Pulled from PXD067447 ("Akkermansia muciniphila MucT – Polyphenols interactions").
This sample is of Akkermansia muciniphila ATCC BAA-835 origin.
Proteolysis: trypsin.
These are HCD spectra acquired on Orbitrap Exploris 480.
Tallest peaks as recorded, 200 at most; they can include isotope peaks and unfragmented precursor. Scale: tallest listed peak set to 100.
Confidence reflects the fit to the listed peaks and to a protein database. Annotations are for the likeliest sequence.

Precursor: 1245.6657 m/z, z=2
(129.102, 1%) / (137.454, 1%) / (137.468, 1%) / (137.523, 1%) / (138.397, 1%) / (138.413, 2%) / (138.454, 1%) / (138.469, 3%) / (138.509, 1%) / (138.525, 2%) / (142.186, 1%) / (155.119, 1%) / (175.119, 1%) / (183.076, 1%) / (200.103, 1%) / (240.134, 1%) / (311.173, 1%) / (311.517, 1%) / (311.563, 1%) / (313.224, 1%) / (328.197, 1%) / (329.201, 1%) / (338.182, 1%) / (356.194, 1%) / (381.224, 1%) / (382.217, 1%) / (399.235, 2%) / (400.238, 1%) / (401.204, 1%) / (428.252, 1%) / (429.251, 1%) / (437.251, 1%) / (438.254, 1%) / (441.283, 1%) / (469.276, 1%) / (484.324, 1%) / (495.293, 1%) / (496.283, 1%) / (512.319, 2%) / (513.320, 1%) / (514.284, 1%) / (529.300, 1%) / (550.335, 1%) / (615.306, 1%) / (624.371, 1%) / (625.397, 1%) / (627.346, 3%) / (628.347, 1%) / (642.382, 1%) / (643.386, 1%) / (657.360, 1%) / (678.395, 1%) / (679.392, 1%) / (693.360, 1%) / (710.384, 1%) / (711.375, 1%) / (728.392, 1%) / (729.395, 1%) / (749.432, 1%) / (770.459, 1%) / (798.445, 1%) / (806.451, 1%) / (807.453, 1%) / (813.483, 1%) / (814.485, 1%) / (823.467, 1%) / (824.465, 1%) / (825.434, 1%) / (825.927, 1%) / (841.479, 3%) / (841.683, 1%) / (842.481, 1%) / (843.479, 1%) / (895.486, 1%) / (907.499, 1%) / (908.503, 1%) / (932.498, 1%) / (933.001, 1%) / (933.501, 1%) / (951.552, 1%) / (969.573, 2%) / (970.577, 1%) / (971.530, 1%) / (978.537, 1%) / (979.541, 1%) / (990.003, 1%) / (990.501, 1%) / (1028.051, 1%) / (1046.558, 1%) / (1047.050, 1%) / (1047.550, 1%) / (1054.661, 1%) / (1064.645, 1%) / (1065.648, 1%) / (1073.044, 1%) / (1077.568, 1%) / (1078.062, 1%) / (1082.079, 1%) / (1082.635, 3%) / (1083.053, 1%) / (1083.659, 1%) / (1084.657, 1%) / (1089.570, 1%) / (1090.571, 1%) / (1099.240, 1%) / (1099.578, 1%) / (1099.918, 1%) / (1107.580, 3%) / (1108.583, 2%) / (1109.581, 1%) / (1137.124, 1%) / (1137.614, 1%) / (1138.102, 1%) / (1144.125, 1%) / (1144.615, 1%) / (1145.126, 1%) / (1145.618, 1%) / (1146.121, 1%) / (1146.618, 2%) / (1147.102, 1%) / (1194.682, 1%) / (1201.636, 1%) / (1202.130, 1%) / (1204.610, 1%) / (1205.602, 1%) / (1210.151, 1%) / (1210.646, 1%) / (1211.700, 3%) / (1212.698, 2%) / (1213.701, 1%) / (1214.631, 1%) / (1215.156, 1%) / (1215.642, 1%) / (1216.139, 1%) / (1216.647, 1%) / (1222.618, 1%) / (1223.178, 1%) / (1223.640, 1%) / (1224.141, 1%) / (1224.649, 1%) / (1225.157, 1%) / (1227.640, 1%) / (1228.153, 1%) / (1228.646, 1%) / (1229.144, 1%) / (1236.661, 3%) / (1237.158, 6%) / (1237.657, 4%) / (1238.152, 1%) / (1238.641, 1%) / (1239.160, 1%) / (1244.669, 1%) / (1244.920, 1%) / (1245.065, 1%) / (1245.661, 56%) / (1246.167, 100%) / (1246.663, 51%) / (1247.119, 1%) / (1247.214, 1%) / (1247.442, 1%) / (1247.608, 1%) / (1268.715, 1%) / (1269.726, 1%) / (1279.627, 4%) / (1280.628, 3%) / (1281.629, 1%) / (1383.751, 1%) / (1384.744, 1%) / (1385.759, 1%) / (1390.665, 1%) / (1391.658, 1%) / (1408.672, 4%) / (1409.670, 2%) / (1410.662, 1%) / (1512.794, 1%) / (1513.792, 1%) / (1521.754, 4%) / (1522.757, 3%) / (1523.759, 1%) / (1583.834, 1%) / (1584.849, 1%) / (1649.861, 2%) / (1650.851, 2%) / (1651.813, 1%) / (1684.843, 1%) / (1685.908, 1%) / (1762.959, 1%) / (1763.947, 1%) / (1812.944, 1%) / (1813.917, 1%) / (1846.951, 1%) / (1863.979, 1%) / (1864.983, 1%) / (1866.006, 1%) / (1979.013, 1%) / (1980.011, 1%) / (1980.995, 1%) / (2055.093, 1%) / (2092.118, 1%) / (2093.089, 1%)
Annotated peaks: 175.119 y1 | 338.182 y2 | 437.251 y3 | 550.335 y4 | 678.395 y5 | 749.432 y6 | 806.451 y7 | 907.499 y8 | 978.537 y9 | 1107.580 y10 | 1222.618 y11 | 1279.627 y12 | 1408.672 y13 | 1521.754 y14 | 1649.861 y15 | 825.434 y15(2+) | 1863.979 y17 | 932.498 y17(2+) | 1979.013 y18 | 990.003 y18(2+) | 1046.558 y19(2+) | 1082.079 y20(2+) | 1146.121 y21(2+) | 1210.151 y22(2+) | 200.103 b2 | 328.197 b3 | 399.235 b4 | 512.319 b5 | 627.346 b6 | 728.392 b7 | 841.479 b8 | 969.573 b9 | 1211.700 b11 | 1268.715 b12 | 1383.751 b13 | 1512.794 b14 | 1583.834 b15 | 1812.944 b18 | 1089.570 y10-18 | 1204.610 y11-18 | 1390.665 y13-18 | 1846.951 y17-17 | 1137.124 y21-18(2+) | 1137.614 y21-17(2+) | 1201.636 y22-17(2+) | 183.076 b2-17 | 311.173 b3-17 | 381.224 b4-18 | 495.293 b5-17 | 710.384 b7-18 | 711.375 b7-17 | 823.467 b8-18 | 951.552 b9-18 | 1064.645 b10-18 | 1194.682 b11-17 | 484.324 a5 | 813.483 a8 | 1236.661 prec-18(2+) | 1237.158 prec-17(2+) | 1245.661 prec(2+) | 313.224 internal-KAI | 401.204 internal-AIDT | 428.252 internal-KAID | 441.283 internal-QKAI | 329.201 b3 isotope | 400.238 b4 isotope | 438.254 y3 isotope | 513.320 b5 isotope | 628.347 b6 isotope | 679.392 y5 isotope | 729.395 b7 isotope | 807.453 y7 isotope | 814.485 a8 isotope | 824.465 b8-18 isotope | 842.481 b8 isotope | 843.479 b8 2nd isotope | 908.503 y8 isotope | 933.001 y17(2+) isotope | 933.501 y17(2+) 2nd isotope | 970.577 b9 isotope | 979.541 y9 isotope | 990.501 y18(2+) isotope | 1065.648 b10-18 isotope | 1090.571 y10-18 isotope | 1108.583 y10 isotope | 1109.581 y10 2nd isotope | 1146.618 y21(2+) isotope | 1202.130 y22-17(2+) isotope | 1210.646 y22(2+) isotope | 1212.698 b11 isotope | 1213.701 b11 2nd isotope | 1237.657 prec-17(2+) isotope | 1238.152 prec-17(2+) 2nd isotope | 1246.167 prec(2+) isotope | 1246.663 prec(2+) 2nd isotope | 1269.726 b12 isotope | 1280.628 y12 isotope | 1281.629 y12 2nd isotope | 1384.744 b13 isotope | 1385.759 b13 2nd isotope | 1391.658 y13-18 isotope | 1409.670 y13 isotope | 1410.662 y13 2nd isotope | 1513.792 b14 isotope | 1522.757 y14 isotope | 1523.759 y14 2nd isotope | 1584.849 b15 isotope | 1650.851 y15 isotope | 1864.983 y17 isotope | 1980.011 y18 isotope
Rank 1: AQKAIDTLKLEGDEATGAQIVYR
Assignment confidence: firm
PTMs: none
Formula: C108H180N30O37
Theoretical neutral mass: 2489.3126 Da
Bonds covered: 22 of 22
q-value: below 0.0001
Order not fixed by the main ion series: none